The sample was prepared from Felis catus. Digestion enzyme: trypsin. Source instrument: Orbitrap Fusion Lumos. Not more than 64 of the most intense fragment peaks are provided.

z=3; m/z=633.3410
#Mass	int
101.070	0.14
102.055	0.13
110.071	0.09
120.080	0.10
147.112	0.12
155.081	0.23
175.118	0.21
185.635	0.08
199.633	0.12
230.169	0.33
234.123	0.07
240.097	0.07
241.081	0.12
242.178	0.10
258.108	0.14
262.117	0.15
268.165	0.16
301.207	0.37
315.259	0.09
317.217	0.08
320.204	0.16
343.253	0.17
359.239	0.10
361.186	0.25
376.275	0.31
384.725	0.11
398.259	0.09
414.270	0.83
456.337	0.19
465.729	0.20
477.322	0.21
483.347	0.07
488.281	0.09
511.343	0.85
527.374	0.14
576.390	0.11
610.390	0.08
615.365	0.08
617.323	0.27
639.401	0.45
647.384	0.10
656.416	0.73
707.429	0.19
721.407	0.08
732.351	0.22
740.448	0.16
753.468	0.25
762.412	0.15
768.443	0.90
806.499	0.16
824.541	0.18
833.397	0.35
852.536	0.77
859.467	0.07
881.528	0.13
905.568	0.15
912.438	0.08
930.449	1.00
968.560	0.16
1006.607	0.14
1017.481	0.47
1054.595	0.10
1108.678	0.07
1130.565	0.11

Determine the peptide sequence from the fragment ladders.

Precursor record: m/z 633.3410 | charge 3+ | neutral mass 1897.001 Da.

From a start of water plus a proton (19.018), the y ions read from the C-terminal end:
y1 175.118: +156.100 = R
y3 359.239: +184.121 = tentatively A + L/I, order unknown
y4 488.281: +129.042 = E
y5 617.323: +129.042 = E
y6 732.351: +115.028 = D
y7 833.397: +101.046 = T
y8 930.449: +97.052 = P
y9 1017.481: +87.032 = S
y10 1130.565: +113.084 = L/I
From the last y ion up to MH+: 767.44 = an unresolved gap

Series: b; read from: N-terminus; start: a proton (1.007):
b1 301.207: +300.200 = A with the terminal +229.16
b2 398.259: +97.052 = P
b3 511.343: +113.084 = L/I
b4 639.401: +128.058 = Q
b5 768.443: +129.042 = E
b6 881.528: +113.085 = L/I
b7 968.560: +87.032 = S

These singly charged ions give only part of the sequence: (+229.16)-APLQELSPTDEE[184.121 Da]R. Mass does not tell L from I, so L stands for either.

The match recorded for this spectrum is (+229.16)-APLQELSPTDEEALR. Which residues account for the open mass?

184.121 Da is AL, whose residues add up to 184.121.
The peptide's calculated mass is 1897.000 Da.

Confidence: 99%
What each peak is: 101.070 [imm(Q)], 102.055 [imm(E)], 175.118 [y1], 230.169 [tag ion], 240.097 [int. QE-H2O], 258.108 [int. QE], 301.207 [b1], 359.239 [y3], 398.259 [b2], 465.729 [y8++], 483.347 [a3], 488.281 [y4], 511.343 [b3], 617.323 [y5], 639.401 [b4], 732.351 [y6], 740.448 [a5], 768.443 [b5], 833.397 [y7], 881.528 [b6], 912.438 [y8-H2O], 930.449 [y8], 968.560 [b7], 1017.481 [y9], 1130.565 [y10]